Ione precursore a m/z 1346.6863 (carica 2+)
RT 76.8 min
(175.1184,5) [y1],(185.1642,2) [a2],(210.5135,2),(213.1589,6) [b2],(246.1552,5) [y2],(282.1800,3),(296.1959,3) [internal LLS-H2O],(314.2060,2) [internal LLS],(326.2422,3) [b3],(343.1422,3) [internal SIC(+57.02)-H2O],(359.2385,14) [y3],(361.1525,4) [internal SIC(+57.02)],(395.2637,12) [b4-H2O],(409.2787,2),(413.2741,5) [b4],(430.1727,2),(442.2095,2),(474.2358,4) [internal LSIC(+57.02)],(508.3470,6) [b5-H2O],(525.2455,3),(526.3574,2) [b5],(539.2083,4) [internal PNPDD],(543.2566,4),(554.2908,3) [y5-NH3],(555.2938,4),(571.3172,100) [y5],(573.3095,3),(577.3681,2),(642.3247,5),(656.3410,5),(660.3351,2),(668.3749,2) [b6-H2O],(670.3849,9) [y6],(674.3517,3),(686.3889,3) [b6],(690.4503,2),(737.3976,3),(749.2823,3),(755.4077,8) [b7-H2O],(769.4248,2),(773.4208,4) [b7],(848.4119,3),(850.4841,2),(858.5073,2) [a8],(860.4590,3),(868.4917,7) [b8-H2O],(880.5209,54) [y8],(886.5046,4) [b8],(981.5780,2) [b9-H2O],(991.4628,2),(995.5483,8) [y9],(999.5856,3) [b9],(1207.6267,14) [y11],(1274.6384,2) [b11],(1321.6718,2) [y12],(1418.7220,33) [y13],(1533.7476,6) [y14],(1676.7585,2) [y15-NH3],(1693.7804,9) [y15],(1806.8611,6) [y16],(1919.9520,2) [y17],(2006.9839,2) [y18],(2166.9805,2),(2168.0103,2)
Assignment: VLLSIC(+57.02)SLLC(+57.02)DPNPDDPLVPDIAR, probability 99%
Modified residues: carbamidomethylation on C6 and carbamidomethylation on C10
Explained intensity: 86%
Protein: E2 ubiquitin-conjugating enzyme (LOC116298536, A0A6P8IBK8)
Location: 102-125
Order taken from the database: V1-L2, P14-D15, P17-L18, P20-D21

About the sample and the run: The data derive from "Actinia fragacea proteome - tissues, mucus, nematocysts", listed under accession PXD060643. Sample origin: Actinia fragacea. Digestion of the proteins employed trypsin. Which instrument? Q Exactive HF.